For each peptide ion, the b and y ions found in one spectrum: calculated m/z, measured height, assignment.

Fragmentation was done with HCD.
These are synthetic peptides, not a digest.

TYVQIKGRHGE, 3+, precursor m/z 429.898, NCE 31
148.060 | 8% "y1" / 205.082 | 2% "y2" / 265.118 | 11% "b2" / 342.141 | 3% "y3" / 342.183 | 3% "y6++" /
398.725 | 11% "y7++" / 462.754 | 15% "y8++" / 498.242 | 1% "y4" / 512.288 | 100% "y9++" / 555.263 | 22% "y5" /
593.820 | 38% "y10++" / 683.358 | 25% "y6" / 796.442 | 24% "y7" / 924.501 | 5% "y8"

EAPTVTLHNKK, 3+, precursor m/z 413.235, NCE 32
147.113 | 58% "y1" / 201.087 | 18% "b2" / 263.658 | 22% "y4++" / 275.208 | 14% "y2" / 320.200 | 12% "y5++" /
370.724 | 62% "y6++" / 389.251 | 43% "y3" / 420.259 | 45% "y7++" / 470.782 | 97% "y8++" / 519.309 | 63% "y9++" /
526.310 | 68% "y4" / 639.394 | 31% "y5" / 740.441 | 100% "y6" / 839.510 | 33% "y7" / 940.557 | 28% "y8"

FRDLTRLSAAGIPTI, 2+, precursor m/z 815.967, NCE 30
233.150 | 13% "y2" / 304.177 | 17% "b2" / 330.202 | 100% "y3" / 419.204 | 42% "b3" / 594.828 | 19% "b11++" /
651.370 | 62% "b12++" / 699.896 | 28% "b13++" / 742.433 | 14% "y14++" / 750.420 | 30% "b14++" / 1212.731 | 24% "y12" /
1327.758 | 19% "y13"

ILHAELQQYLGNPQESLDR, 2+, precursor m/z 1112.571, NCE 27
175.119 | 26% "y1" / 290.146 | 10% "y2" / 364.234 | 54% "b3" / 403.230 | 6% "y3" / 435.271 | 27% "b4" /
490.262 | 24% "y4" / 564.314 | 57% "b5" / 619.305 | 10% "y5" / 677.398 | 48% "b6" / 747.363 | 3% "y6" /
805.457 | 40% "b7" / 844.416 | 91% "y7" / 930.958 | 2% "y16++" / 933.515 | 41% "b8" / 958.459 | 28% "y8" /
999.487 | 100% "y17++" / 1015.480 | 92% "y9" / 1056.029 | 9% "y18++" / 1096.579 | 43% "b9" / 1128.564 | 47% "y10" /
1209.663 | 42% "b10" / 1266.684 | 14% "b11" / 1291.628 | 40% "y11" / 1380.727 | 38% "b12" / 1419.686 | 33% "y12" /
1477.780 | 1% "b13" / 1547.745 | 36% "y13" / 1605.838 | 3% "b14" / 1660.829 | 23% "y14" / 1734.881 | 5% "b15" /
1789.871 | 18% "y15" / 1821.913 | 1% "b16" / 1860.909 | 20% "y16"

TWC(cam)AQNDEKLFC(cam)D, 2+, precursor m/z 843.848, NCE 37
134.045 | 8% "y1" / 288.134 | 100% "b2" / 294.075 | 86% "y2" / 441.144 | 10% "y3" / 448.165 | 21% "b3" /
682.323 | 25% "y5" / 811.365 | 14% "y6" / 926.392 | 3% "y7" / 1040.435 | 8% "y8" / 1239.531 | 3% "y10" /
1246.552 | 3% "b10" / 1399.562 | 3% "y11"

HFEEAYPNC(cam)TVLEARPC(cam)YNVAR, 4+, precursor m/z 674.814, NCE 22
494.712 | 1% "b8++" / 543.220 | 1% "b4" / 553.780 | 2% "y9++" / 574.727 | 1% "b9++" / 614.257 | 5% "b5" /
618.301 | 4% "y10++" / 640.645 | 22% "y16+++" / 674.843 | 100% "y11++" / 724.377 | 7% "y12++" / 774.901 | 6% "y13++" /
777.320 | 13% "b6" / 854.917 | 4% "y14++" / 911.938 | 3% "y15++" / 960.464 | 4% "y16++"

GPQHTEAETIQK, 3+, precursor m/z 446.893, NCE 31
147.113 | 69% "y1" / 155.081 | 42% "b2" / 245.155 | 11% "y4++" / 275.171 | 62% "y2" / 283.140 | 24% "b3" /
325.648 | 23% "b6++" / 361.167 | 27% "b7++" / 388.255 | 35% "y3" / 420.199 | 22% "b4" / 476.212 | 20% "b9++" /
489.303 | 100% "y4" / 521.247 | 15% "b5" / 528.770 | 16% "y9++" / 592.799 | 15% "y10++" / 618.346 | 54% "y5" /
650.289 | 22% "b6" / 689.383 | 74% "y6" / 721.326 | 36% "b7" / 818.425 | 22% "y7" / 850.369 | 13% "b8" /
919.473 | 20% "y8" / 951.417 | 22% "b9"

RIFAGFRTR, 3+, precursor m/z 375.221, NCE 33
175.119 | 85% "y1" / 216.638 | 6% "y3++" / 270.192 | 56% "b2" / 276.167 | 40% "y2" / 290.172 | 5% "y4++" /
318.682 | 11% "y5++" / 354.201 | 20% "y6++" / 417.261 | 100% "b3" / 424.748 | 9% "b7++" / 427.735 | 86% "y7++" /
475.272 | 8% "b8++" / 484.277 | 94% "y8++" / 488.298 | 30% "b4" / 545.319 | 64% "b5" / 636.358 | 7% "y5" /
692.388 | 14% "b6" / 707.395 | 10% "y6" / 854.463 | 9% "y7" / 967.547 | 7% "y8"

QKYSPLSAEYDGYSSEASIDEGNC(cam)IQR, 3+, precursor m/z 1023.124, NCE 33
175.119 | 17% "y1" / 257.161 | 3% "b2" / 303.178 | 13% "y2" / 416.262 | 11% "y3" / 420.224 | 8% "b3" /
507.256 | 7% "b4" / 576.292 | 15% "y4" / 641.801 | 2% "b11++" / 670.312 | 4% "b12++" / 690.335 | 25% "y5" /
717.393 | 5% "b6" / 747.357 | 53% "y6" / 751.844 | 3% "b13++" / 804.425 | 4% "b7" / 875.462 | 5% "b8" /
876.399 | 56% "y7" / 991.426 | 100% "y8" / 1004.505 | 7% "b9" / 1104.510 | 33% "y9" / 1167.568 | 2% "b10" /
1191.542 | 59% "y10" / 1262.579 | 33% "y11" / 1282.595 | 4% "b11" / 1339.616 | 7% "b12" / 1391.622 | 9% "y12" /
1478.654 | 10% "y13" / 1565.686 | 13% "y14"

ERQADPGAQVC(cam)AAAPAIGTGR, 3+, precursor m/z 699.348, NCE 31
175.119 | 3% "y1" / 232.140 | 1% "y2" / 336.195 | 13% "y7++" / 371.714 | 2% "y8++" / 377.678 | 6% "b7++" /
390.210 | 12% "y4" / 413.196 | 20% "b8++" / 414.210 | 3% "b3" / 477.225 | 21% "b9++" / 485.247 | 4% "b4" /
503.294 | 8% "y5" / 526.760 | 14% "b10++" / 574.331 | 7% "y6" / 600.274 | 54% "b5" / 606.775 | 9% "b11++" /
642.294 | 11% "b12++" / 671.383 | 100% "y7" / 677.812 | 8% "b13++" / 697.326 | 2% "b6" / 700.359 | 48% "y15++" /
713.331 | 4% "b14++" / 742.421 | 32% "y8" / 748.886 | 3% "y16++" / 754.348 | 11% "b7" / 797.376 | 4% "b16++" /
813.458 | 37% "y9" / 825.385 | 22% "b8" / 884.495 | 32% "y10" / 953.444 | 32% "b9" / 1044.526 | 40% "y11" /
1052.512 | 15% "b10" / 1143.594 | 10% "y12" / 1212.543 | 1% "b11" / 1283.580 | 1% "b12" / 1354.617 | 1% "b13" /
1425.654 | 3% "b14"

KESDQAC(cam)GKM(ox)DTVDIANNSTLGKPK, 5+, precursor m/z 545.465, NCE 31
147.113 | 9% "y1" / 173.092 | 2% "b3++" / 244.166 | 50% "y2" / 258.145 | 4% "b2" / 294.635 | 11% "b5++" /
330.153 | 9% "b6++" / 345.177 | 4% "b3" / 365.727 | 2% "y7++" / 372.261 | 5% "y3" / 381.556 | 3% "y11+++" /
422.748 | 4% "y8++" / 429.282 | 26% "y4" / 456.524 | 14% "b12+++" / 460.204 | 22% "b4" / 479.769 | 24% "y9++" /
515.288 | 75% "y10++" / 542.366 | 20% "y5" / 571.830 | 26% "y11++" / 588.262 | 33% "b5" / 589.263 | 9% "b16+++" /
629.344 | 100% "y12++" / 633.758 | 27% "b11++" / 635.663 | 3% "y18+++" / 643.414 | 19% "y6" / 659.299 | 28% "b6" /
678.878 | 15% "y13++" / 684.282 | 41% "b12++" / 689.007 | 5% "y19+++" / 733.816 | 7% "b13++" / 791.330 | 30% "b14++" /
819.330 | 9% "b7" / 844.489 | 12% "y8" / 958.532 | 14% "y9" / 1004.447 | 4% "b9" / 1029.569 | 17% "y10"